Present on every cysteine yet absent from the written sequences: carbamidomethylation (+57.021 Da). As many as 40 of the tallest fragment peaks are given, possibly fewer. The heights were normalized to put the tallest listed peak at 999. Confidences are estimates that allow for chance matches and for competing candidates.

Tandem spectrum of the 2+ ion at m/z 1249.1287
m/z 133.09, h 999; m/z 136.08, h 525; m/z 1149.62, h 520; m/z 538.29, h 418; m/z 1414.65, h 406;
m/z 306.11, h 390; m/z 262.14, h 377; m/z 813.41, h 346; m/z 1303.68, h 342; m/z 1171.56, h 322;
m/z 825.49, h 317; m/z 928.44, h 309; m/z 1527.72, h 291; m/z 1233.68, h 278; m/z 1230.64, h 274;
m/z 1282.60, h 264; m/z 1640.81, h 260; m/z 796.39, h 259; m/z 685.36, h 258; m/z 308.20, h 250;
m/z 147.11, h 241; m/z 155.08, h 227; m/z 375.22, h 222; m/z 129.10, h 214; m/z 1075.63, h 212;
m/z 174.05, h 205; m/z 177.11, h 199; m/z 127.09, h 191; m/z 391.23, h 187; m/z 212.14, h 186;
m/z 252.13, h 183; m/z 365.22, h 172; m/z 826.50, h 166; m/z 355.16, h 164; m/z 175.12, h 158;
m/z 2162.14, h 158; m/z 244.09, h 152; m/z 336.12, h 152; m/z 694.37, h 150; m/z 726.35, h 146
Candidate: YDGPPLTLLIDQGSVDQFYLDK
Assignment confidence: 99%
Elemental formula: C115H173N25O37
Calculated monoisotopic mass: 2496.2424 Da
Order taken from the database: Y1-G3, P4-L8, D11-Q12, G13-V15
Ion assignments:
127.09: internal-GP-CO
129.10: y1-H2O+
136.08: Y immonium
147.11: y1+
155.08: internal-GP
244.09: internal-DQ
252.13: internal-GPP
262.14: y2+
308.20: internal-PPL
336.12: b3+
365.22: internal-GPPL
375.22: y3+
538.29: y4+
685.36: y5+
726.35: b7-H2O+
796.39: y6-NH3+
813.41: y6+
928.44: y7+
1171.56: y10+
1282.60: y11-NH3+
1414.65: y12+
1527.72: y13+
1640.81: y14+
2162.14: y19+

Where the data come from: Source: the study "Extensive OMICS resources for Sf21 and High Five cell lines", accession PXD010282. Organisms in this study: Spodoptera frugiperda and Trichoplusia ni. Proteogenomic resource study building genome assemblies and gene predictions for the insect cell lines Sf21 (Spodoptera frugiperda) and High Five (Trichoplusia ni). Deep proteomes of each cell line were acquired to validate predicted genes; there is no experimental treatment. Conditions of this sample: strain: Sf21; material: cells; extract: tryptic peptides, high pH reversed-phase prefractionated; method: MaxQuant Andromeda peak list, HCD FTMS. The protease used was trypsin. The peak lists were processed by MaxQuant, which moves fragments of known charge to their 1+ m/z.